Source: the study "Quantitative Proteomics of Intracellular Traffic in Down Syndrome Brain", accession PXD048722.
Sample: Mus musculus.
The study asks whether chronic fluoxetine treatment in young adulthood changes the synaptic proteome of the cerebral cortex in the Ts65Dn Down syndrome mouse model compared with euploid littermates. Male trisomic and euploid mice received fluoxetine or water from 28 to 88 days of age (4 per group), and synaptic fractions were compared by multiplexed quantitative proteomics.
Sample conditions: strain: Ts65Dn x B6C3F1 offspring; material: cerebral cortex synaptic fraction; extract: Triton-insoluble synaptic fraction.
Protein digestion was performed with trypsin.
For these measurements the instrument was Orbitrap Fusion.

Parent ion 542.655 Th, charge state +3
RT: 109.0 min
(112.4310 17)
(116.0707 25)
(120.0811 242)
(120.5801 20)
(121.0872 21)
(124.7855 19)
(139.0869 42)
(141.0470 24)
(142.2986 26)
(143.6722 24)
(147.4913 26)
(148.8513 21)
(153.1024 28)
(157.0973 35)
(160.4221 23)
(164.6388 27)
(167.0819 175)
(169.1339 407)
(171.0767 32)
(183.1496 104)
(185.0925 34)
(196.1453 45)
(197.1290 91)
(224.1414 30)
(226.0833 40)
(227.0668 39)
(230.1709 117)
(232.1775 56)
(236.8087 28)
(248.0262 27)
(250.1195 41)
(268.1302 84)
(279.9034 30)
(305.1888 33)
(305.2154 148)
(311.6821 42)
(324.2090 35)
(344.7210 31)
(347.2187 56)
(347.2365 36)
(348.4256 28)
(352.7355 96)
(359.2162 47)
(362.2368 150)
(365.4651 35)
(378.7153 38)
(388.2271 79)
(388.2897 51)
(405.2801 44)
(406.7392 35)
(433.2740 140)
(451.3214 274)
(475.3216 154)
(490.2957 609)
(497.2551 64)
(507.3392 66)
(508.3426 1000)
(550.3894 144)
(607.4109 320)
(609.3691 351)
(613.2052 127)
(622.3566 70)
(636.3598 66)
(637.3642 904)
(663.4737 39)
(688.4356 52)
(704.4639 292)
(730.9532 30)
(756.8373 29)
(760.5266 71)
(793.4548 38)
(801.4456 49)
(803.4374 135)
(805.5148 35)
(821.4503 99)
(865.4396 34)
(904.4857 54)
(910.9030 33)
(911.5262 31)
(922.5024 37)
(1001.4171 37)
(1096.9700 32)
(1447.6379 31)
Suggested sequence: (+304.21)-GAGFPSTPVGK(+304.21), confident
Chemical formula: C62[13C]14H122N14[15N]4O20
Intensity explained: 68%
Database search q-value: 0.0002
Protein match: Protein LSM14 homolog B (Lsm14b, Q8CGC4)
Position in protein: 143-153
Residues the ladder does not order: P5-S6
Fragment ions: 451.3214 y1, 508.3426 y2, 607.4109 y3, 704.4639 y4, 352.7355 y4(2+), 805.5148 y5, 362.2368 b1, 433.2740 b2, 490.2957 b3, 637.3642 b4, 821.4503 b6, 922.5024 b7, 803.4374 b6-H2O, 904.4857 b7-H2O, 405.2801 a2, 609.3691 a4, 793.4548 a6, 157.0973 VG internal, 167.0819 PS-H2O internal, 169.1339 PV-CO internal, 185.0925 PS internal, 197.1290 PV internal, 120.0811 Imm-F, 305.2154 whole tag
Looks chimeric with: (+304.21)-GIM(+15.99)ENPIVK(+304.21) [z=3] - 475.3216 b2, 550.3894 y2, 622.3566 b3, 663.4737 y3, 760.5266 y4, 865.4396 b5